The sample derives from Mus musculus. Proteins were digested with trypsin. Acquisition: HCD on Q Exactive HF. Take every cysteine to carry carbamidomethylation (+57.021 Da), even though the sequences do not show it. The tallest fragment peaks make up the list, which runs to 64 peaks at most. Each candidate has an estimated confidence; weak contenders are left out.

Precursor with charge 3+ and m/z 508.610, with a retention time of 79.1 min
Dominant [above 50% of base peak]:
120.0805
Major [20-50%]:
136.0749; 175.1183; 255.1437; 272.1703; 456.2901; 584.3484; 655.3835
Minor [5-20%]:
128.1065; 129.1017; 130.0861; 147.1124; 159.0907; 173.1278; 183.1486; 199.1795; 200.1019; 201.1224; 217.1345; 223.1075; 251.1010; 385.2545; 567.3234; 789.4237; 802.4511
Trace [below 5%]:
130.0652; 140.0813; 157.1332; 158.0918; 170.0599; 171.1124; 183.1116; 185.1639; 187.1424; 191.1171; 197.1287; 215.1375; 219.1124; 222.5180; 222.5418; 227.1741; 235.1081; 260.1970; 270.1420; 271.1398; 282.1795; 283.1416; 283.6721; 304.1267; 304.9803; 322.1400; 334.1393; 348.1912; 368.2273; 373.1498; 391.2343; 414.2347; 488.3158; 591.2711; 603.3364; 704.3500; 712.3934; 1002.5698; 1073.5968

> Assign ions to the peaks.
175.12 = y1 | 272.17 = y2 | 385.25 = y3 | 456.29 = y4 | 584.35 = y5 | 655.38 = y6 | 802.45 = y7 | 1002.57 = y9 | 1073.60 = y10 | 201.12 = b2 | 158.09 = y1-NH3 | 255.14 = y2-NH3 | 368.23 = y3-NH3 | 567.32 = y5-NH3 | 183.11 = b2-H2O | 270.14 = b3-H2O | 591.27 = b6-H2O | 704.35 = b7-H2O | 173.13 = a2 | 191.12 = internal FA-CO | 200.10 = internal AQ | 219.11 = internal FA | 223.11 = internal SY-CO | 235.11 = internal YA | 251.10 = internal SY | 271.14 = internal AQA | 282.18 = internal ALP | 304.13 = internal SYA-H2O | 322.14 = internal SYA | 348.19 = internal SLF | 120.08 = imm. F | 136.07 = imm. Y

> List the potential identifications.
VTSYASLFAQALPR
Probability: 99%

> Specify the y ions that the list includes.
y1, y2, y3, y4, y5, y6, y7, y9 and y10.

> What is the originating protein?
Gamma-tubulin complex component 3 (Tubgcp3, P58854), residues 111 to 124.

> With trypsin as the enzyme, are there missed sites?
No, none.